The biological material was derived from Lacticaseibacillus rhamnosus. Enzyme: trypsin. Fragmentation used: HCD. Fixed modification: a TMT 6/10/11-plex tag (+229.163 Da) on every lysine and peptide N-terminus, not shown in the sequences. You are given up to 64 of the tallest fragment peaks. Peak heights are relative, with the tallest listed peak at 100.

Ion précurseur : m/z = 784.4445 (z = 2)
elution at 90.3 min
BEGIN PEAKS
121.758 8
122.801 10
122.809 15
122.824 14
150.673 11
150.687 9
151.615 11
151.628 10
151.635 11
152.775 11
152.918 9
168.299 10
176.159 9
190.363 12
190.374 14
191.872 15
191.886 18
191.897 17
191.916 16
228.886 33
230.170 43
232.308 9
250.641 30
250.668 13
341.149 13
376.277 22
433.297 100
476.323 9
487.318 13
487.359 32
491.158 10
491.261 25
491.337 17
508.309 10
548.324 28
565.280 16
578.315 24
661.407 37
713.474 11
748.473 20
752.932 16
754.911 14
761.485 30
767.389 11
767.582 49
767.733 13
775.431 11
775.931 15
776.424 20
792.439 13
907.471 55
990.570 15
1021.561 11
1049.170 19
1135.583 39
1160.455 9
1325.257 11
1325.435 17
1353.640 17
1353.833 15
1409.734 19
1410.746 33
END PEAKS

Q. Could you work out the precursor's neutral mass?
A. Mass (neutral) 1566.874 Da, computed as (m/z − 1.00728) × 2.

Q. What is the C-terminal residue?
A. Lysine, symbol K.

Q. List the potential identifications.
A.
#1 GYQLTDIN(deam)GK (0.99)

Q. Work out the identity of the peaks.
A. 230.170 (cleaved tag); 376.277 (y1); 433.297 (y2); 548.324 (y3); 578.315 (b3); 661.407 (y4); 775.431 (precursor-H2O^2); 775.931 (precursor-NH3^2); 792.439 (b5); 907.471 (b6); 990.570 (y7); 1135.583 (b8)

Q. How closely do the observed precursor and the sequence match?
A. The theoretical value, m/z 784.4402, yields a relative error of +5.4 ppm.

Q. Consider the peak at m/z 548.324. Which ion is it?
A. Assignment for m/z 548.324: y3, i.e. the last 3 residues (NGK), charge 1+.

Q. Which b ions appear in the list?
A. b3, b5, b6 and b8.